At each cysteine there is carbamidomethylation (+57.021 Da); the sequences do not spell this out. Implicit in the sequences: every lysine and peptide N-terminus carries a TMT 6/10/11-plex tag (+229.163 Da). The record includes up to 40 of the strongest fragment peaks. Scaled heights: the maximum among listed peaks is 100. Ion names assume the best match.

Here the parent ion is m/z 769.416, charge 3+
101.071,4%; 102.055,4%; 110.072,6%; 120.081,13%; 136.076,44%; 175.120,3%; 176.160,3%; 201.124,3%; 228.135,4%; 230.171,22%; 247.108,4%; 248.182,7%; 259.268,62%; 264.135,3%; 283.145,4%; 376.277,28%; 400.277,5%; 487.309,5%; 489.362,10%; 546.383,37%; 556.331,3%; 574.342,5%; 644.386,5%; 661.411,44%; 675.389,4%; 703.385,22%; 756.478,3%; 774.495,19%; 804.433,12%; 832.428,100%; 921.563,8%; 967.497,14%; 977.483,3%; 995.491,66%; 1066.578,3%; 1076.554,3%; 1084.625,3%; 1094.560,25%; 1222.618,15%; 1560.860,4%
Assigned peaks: b6 832.428 | b7 995.491 | Imm-Y 136.076 | y4 661.411 | y3 546.383 | y1 376.277 | b8 1094.560 | tag ion 230.171 | b5 703.385 | y5 774.495 | b9 1222.618 | a7 967.497 | Imm-F 120.081 | a6 804.433 | y2 489.362 | y6 921.563 | b4 574.342 | b3 487.309 | b2 400.277 | y4-NH3 644.386 | Imm-E 102.055 | internal VQ 228.135 | a5 675.389 | Imm-Q 101.071 | y7 1084.625 | y5-H2O 756.478 | b7-H2O 977.483 | internal IS 201.124 | b8-H2O 1076.554 | b4-H2O 556.331
First choice: GISSEEYVQYFLDGLK (confidence 0.99)
Modified residues: only the fixed ones
Molecular formula: C101[13C]8H166N20[15N]2O32
Calculated mass: 2305.2248 Da
Matched intensity: 84%
Cleavages seen: 14 of 15
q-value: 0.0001
Taxon: Bacillus subtilis
Measured neutral mass: 2305.226 Da
Residues the ladder does not order: G1-I2

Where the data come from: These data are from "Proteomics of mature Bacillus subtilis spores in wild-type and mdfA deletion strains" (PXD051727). The origin of the sample is Bacillus subtilis PY79. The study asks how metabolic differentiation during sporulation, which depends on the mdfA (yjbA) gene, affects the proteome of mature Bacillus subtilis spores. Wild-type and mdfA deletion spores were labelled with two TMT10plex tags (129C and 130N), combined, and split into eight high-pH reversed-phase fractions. Sample conditions: strain: PY79; material: mature spores; extract: high pH reversed-phase peptide fraction; fraction: 4. The protein sample was treated with trypsin for digestion. The measurements were made on Orbitrap Fusion.